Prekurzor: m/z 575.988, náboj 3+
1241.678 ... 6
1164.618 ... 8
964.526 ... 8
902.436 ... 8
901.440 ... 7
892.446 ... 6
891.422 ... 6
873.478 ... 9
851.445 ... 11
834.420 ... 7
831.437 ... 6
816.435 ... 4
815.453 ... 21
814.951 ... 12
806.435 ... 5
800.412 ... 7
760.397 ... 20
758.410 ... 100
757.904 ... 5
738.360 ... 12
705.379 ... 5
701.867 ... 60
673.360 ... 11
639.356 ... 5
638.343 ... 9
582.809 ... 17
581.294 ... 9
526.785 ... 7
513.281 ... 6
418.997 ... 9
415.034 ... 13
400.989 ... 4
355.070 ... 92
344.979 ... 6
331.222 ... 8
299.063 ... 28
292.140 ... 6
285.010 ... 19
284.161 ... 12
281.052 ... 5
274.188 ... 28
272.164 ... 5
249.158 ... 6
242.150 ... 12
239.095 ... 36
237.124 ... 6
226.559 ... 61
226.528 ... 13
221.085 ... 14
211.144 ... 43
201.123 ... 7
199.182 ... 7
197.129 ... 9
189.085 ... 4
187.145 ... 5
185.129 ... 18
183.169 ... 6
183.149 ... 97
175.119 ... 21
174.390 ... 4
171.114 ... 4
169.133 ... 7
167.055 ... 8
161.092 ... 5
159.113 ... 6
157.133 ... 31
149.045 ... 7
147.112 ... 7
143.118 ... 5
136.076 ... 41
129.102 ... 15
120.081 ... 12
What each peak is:
y1+ +R	175.119
y2+ +R	331.222
y6+	831.437
y10++	581.294
y12++ +AL	673.360
y13++ +G	701.867
y14++ +I	758.410
y15++ +I	814.951
b2+ +PI	211.144
y7-NH3+	901.440
y15-NH3++	806.435
a2+	183.149
internal IGA	242.150
y15++ 13C	815.453
Call: PIIGALSGVSIEEERR 0.99
Modifications: none | Calculated mass: 1724.9421 Da | Share of listed intensity explained: 36% | Cleavages seen: 8 of 15 | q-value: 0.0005 | Order not fixed by the main ion series: A5-L6, S7-S10, I11-E14

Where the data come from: Species of origin: Fomitopsis pinicola. Digested with trypsin. Measured on Orbitrap Exploris 480.